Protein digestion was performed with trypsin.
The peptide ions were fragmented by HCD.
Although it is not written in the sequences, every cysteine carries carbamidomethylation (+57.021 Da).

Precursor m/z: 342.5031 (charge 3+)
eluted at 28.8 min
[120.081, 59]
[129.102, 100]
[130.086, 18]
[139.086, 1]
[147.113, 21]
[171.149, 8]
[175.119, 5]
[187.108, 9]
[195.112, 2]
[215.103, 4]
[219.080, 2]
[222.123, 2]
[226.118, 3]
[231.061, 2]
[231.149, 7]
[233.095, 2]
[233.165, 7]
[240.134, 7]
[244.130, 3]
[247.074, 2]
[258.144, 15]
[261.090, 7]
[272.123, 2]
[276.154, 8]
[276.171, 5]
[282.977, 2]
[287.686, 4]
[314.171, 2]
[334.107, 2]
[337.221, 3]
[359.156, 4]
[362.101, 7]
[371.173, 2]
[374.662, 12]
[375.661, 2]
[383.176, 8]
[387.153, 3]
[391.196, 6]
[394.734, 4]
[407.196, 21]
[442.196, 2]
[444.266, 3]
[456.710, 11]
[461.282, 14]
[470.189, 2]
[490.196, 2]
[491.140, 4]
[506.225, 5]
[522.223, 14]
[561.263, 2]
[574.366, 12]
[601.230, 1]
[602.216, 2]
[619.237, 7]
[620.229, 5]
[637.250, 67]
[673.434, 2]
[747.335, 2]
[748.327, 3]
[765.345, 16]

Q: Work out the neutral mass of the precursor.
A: It comes to 1024.487 Da, via (m/z − 1.00728) × 3.

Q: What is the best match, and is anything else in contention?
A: {"LFKDDMEK": "very high"}

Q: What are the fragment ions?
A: 120.081 imm. F, 129.102 y_1-18, 130.086 y_1-17, 147.113 y_1, 219.080 internal-DM-28, 231.061 internal-DD, 233.095 internal-ME-28, 233.165 a_2, 244.130 b_4-17^2+, 247.074 internal-DM, 258.144 y_2-18, 261.090 internal-ME, 276.154 y_2, 276.171 internal-FK, 359.156 internal-KDD, 362.101 internal-DDM, 374.662 y_6-17^2+, 383.176 y_6^2+, 391.196 internal-FKD, 407.196 y_3, 456.710 y_7^2+, 490.196 internal-KDDM, 491.140 internal-DDME, 506.225 internal-FKDD, 522.223 y_4, 619.237 y_5-18, 620.229 y_5-17, 637.250 y_5, 747.335 y_6-18, 765.345 y_6

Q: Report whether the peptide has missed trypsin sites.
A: No cut occurred after K3, so the count is 1.